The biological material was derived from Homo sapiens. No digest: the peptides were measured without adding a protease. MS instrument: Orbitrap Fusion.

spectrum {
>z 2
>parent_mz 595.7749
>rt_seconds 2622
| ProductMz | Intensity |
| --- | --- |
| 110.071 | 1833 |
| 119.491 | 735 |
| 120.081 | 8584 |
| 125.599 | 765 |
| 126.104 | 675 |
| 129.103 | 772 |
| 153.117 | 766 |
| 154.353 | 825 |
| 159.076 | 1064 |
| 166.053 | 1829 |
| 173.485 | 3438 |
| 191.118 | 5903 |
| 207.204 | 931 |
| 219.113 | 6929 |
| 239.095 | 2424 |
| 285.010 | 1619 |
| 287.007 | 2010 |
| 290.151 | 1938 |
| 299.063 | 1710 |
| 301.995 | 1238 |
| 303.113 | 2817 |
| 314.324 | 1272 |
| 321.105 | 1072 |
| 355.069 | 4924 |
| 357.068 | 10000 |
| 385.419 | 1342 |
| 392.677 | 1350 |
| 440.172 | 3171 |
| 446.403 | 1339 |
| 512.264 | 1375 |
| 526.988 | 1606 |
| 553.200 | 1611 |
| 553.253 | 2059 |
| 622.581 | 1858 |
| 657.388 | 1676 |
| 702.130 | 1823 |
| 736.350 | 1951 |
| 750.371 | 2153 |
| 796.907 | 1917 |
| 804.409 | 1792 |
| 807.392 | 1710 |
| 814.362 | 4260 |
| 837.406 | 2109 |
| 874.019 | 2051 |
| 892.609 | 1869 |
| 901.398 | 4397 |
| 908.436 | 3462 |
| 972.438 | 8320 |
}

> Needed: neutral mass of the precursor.
Using (m/z − 1.00728) × 2, the mass is 1189.535 Da.

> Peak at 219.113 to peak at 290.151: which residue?
The peaks are 71.038 apart, matching alanine (A) with residue mass 71.037.

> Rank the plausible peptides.
#1 FAASGGFLHHM(ox) (almost certain)

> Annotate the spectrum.
110.07 [immonium H] | 120.08 [immonium F] | 159.08 [int. AS] | 166.05 [y1] | 191.12 [a2] | 219.11 [b2] | 290.15 [b3] | 303.11 [y2] | 440.17 [y3] | 553.25 [y4] | 750.37 [y7-64] | 814.36 [y7] | 837.41 [y8-64] | 901.40 [y8] | 908.44 [y9-64] | 972.44 [y9]

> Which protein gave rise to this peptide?
Polymerase delta-interacting protein 3 (POLDIP3, Q9BY77), residues 201 to 211.

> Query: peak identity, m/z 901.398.
mz=901.398; ion=y8; description=the last 8 residues (SGGFLHHM), charge 1+